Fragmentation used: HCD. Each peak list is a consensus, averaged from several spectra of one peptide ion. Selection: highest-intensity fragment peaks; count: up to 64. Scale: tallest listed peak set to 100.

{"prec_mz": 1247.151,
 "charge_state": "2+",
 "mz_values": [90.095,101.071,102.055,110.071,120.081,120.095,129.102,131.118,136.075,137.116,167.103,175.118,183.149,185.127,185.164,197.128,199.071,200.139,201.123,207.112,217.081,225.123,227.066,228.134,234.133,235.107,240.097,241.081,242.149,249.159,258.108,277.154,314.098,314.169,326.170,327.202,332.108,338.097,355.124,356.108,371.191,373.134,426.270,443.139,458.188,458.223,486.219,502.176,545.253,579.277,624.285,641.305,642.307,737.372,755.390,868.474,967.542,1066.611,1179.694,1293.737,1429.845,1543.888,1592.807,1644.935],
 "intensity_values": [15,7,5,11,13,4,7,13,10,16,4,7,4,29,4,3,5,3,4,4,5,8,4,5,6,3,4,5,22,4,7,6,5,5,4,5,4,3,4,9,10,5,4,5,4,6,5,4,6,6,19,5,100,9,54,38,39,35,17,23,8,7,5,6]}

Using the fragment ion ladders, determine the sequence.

From precursor m/z 1247.151 and charge 2+, the neutral mass comes to 2492.287 Da.

With water plus a proton (19.018) as the starting point, the y ladder from the C-terminus reads:
y1 185.127: +166.109 = R(+10.01)
y2 314.169: +129.042 = E
y4 458.223: +144.054 = maybe G + S; order not shown
y5 545.253: +87.030 = S
y6 642.307: +97.054 = P
y7 755.390: +113.083 = L/I
y8 868.474: +113.084 = L/I
y9 967.542: +99.068 = V
y10 1066.611: +99.069 = V
y11 1179.694: +113.083 = L/I
y12 1293.737: +114.043 = N
y13 1429.845: +136.108 = K(+8.01)
y14 1543.888: +114.043 = N
y15 1644.935: +101.047 = T
End of the y ladder to MH+: 848.36 = residues left unassigned

b ladder (N-terminus first), start = proton (1.007):
b2 242.149: +241.142 = maybe L/I + Q; order not shown
b3 371.191: +129.042 = E
b4 486.219: +115.028 = D

b 486.219 plus y 1644.935 differs from the neutral mass plus two protons by 363.15 = residues left unassigned

Partial sequence: [gap 241.142]ED[gap 363.15]TNK(+8)NLVVLLPS[gap 144.054]ER(+10). Read L as L or I.

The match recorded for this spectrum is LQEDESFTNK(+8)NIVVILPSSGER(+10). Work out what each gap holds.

LQ accounts for the 241.142 gap (calc. 241.143).
ESF accounts for the 363.15 gap (calc. 363.143).
SG accounts for the 144.054 gap (calc. 144.053).
Whole peptide: calculated 2492.288 Da, measured 2492.287.

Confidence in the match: 99%
Ion assignments: 101.071 = imm Q | 102.055 = imm E | 120.081 = imm F | 185.127 = y1 | 199.071 = internal ES-H2O | 200.139 = internal NI-CO | 207.112 = internal SF-CO | 217.081 = internal ES | 225.123 = b2-NH3 | 228.134 = internal NI | 235.107 = internal SF | 240.097 = internal QE-H2O | 242.149 = b2 | 258.108 = internal QE | 314.098 = internal DES-H2O | 314.169 = y2 | 327.202 = internal NIV | 332.108 = internal DES | 355.124 = internal QED-H2O | 371.191 = b3 | 373.134 = internal QED | 426.270 = internal NIVV | 458.188 = internal PSSGE | 458.223 = y4 | 486.219 = b4 | 502.176 = internal QEDE | 545.253 = y5 | 642.307 = y6 | 755.390 = y7 | 868.474 = y8 | 967.542 = y9 | 1066.611 = y10 | 1179.694 = y11 | 1293.737 = y12 | 1429.845 = y13 | 1543.888 = y14 | 1644.935 = y15